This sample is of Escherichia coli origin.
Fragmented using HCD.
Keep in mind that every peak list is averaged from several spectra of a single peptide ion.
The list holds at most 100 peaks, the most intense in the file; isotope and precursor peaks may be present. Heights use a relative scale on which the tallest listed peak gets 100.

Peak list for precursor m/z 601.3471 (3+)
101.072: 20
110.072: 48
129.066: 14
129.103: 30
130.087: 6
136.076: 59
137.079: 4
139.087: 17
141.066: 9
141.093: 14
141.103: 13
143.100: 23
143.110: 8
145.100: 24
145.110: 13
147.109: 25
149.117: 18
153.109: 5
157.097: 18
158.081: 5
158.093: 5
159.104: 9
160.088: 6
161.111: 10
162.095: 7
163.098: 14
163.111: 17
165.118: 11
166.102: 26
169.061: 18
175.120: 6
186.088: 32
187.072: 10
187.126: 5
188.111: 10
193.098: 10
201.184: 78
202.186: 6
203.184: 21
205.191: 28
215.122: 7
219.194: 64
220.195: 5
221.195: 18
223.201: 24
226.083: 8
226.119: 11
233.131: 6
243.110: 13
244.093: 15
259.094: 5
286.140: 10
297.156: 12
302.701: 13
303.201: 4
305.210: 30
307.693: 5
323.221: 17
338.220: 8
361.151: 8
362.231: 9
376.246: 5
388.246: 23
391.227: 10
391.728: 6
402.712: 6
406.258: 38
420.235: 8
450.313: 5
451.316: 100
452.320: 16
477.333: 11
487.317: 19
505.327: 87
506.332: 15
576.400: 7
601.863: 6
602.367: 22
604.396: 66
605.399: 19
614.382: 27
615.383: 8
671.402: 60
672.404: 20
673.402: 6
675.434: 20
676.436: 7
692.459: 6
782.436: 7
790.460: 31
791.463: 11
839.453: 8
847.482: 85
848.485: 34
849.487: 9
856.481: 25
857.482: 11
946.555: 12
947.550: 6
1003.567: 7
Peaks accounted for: 101.072 -> immonium Q; 129.103 -> internal-GV-CO; 136.076 -> immonium Y; 137.079 -> immonium Y isotope; 157.097 -> internal-GV; 158.093 -> internal-GQ-CO; 186.088 -> internal-GQ; 187.072 -> internal-AD; 243.110 -> internal-GQG; 244.093 -> internal-ADG; 286.140 -> internal-VAD; 305.210 -> whole tag; 307.693 -> y2(2+); 406.258 -> b1; 420.235 -> y5-NH3(2+); 451.316 -> y1; 452.320 -> y1 isotope; 477.333 -> a2; 487.317 -> b2-H2O; 505.327 -> b2; 506.332 -> b2 isotope; 576.400 -> a3; 604.396 -> b3; 605.399 -> b3 isotope; 614.382 -> y2; 615.383 -> y2 isotope; 671.402 -> y3; 672.404 -> y3 isotope; 673.402 -> y3 2nd isotope; 675.434 -> b4; 676.436 -> b4 isotope; 782.436 -> y4-NH3; 790.460 -> b5; 791.463 -> b5 isotope; 839.453 -> y5-NH3; 847.482 -> b6; 848.485 -> b6 isotope; 849.487 -> b6 2nd isotope; 856.481 -> y5; 857.482 -> y5 isotope; 946.555 -> b7; 947.550 -> b7 isotope; 1003.567 -> b8
Hits:
1) [iTRAQ8plex]-TVVADGVGQGYK[iTRAQ8plex] [very high]
Modified residues: an iTRAQ 8-plex tag on the N-terminus and an iTRAQ 8-plex tag on K12
Chemical formula: C66[13C]14H132N20[15N]2O24
Backbone bonds with an ion: 11 of 11